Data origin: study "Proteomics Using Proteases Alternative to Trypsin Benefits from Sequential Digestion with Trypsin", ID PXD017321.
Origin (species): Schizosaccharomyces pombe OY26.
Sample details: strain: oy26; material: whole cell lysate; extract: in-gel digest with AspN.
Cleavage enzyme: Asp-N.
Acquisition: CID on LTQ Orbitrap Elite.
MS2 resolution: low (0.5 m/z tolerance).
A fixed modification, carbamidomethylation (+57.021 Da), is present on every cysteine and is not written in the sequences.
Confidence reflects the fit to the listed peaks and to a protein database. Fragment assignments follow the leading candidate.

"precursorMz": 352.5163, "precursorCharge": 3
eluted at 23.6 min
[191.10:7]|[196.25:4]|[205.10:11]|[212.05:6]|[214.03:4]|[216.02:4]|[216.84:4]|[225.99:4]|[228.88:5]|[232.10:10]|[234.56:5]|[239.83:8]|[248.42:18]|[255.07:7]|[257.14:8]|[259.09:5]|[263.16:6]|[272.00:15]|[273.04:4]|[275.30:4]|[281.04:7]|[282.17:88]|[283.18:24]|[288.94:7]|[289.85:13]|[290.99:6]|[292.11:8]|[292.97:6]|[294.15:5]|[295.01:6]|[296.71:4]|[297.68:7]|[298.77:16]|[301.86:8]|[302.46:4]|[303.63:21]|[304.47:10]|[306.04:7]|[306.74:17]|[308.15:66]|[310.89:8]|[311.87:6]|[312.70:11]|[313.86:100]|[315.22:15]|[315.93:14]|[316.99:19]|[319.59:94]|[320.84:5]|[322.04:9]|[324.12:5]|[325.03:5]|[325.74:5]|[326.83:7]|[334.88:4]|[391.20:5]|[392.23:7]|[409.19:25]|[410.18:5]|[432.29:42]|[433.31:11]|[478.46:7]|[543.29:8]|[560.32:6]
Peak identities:
432.29  y4
560.32  y5
409.19  b3
205.10  b3 2+
312.70  b5 2+
313.86  b8 3+
239.83  b4-H2O 2+
410.18  b3 iso1
433.31  y4 iso1
Matches: {"DRHSQTGRV": 0.99}
Modified residues: none; Precursor error: +0.3 ppm; Cleavages seen: 4 of 8; Source protein: Ribosome-associated protein oga1 (oga1, O42914); Species: Schizosaccharomyces pombe; Measured neutral mass: 1054.527 Da